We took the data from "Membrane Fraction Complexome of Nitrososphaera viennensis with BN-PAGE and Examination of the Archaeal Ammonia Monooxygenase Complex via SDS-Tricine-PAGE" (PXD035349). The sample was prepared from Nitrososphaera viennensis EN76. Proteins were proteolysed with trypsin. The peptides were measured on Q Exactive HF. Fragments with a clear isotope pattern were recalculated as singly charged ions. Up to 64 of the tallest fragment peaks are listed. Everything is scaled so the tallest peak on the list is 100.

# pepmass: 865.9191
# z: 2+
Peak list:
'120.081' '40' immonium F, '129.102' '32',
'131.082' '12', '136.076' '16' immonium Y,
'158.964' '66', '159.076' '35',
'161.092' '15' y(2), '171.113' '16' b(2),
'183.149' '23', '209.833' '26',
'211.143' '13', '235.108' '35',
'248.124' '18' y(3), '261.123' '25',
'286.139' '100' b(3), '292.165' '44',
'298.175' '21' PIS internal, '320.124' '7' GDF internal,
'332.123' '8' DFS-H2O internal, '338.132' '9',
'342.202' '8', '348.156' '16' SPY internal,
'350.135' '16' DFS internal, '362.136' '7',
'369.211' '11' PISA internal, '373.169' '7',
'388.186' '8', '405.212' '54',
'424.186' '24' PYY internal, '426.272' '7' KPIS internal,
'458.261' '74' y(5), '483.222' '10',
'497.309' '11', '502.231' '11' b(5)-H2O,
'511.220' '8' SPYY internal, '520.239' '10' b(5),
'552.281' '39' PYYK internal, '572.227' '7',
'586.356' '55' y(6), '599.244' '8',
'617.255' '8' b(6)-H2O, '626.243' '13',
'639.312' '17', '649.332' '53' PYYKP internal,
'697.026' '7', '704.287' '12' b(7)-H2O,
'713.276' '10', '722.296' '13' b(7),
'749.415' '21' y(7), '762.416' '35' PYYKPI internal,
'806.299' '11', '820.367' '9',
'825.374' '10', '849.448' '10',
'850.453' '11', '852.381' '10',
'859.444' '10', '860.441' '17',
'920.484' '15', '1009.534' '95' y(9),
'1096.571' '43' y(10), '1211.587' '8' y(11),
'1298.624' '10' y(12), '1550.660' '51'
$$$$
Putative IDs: {"LGDFSDSPYYKPISAA": "99%"}
Organism: Nitrososphaera viennensis